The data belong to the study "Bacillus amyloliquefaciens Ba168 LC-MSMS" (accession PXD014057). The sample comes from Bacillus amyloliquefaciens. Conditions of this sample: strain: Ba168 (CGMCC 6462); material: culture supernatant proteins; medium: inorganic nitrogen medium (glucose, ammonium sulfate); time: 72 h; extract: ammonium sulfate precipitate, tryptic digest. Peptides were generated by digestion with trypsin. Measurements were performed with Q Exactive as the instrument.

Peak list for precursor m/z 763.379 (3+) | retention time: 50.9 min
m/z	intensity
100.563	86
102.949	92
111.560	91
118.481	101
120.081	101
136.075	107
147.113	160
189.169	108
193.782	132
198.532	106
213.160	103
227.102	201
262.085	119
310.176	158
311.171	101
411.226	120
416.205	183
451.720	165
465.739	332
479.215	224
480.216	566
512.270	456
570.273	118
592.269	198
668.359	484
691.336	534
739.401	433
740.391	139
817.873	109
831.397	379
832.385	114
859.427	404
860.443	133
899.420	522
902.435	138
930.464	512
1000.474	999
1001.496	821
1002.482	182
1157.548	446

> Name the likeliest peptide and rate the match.
VPEHLDPAAASSITC(+57.02)AGVTTYK, 0.99

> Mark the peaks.
y1 (147.113), y2 (310.176), y3 (411.226), y4 (512.270), y6 (668.359), y7 (739.401), y8 (899.420), y9 (1000.474), b6 (691.336), b8 (859.427), b9 (930.464), b9++ (465.739), b10 (1001.496), b12-H2O (1157.548), internal PE (227.102), internal TC(+57.02) (262.085), internal PAAA (311.171), internal PEHLD (592.269), imm(Y) (136.075)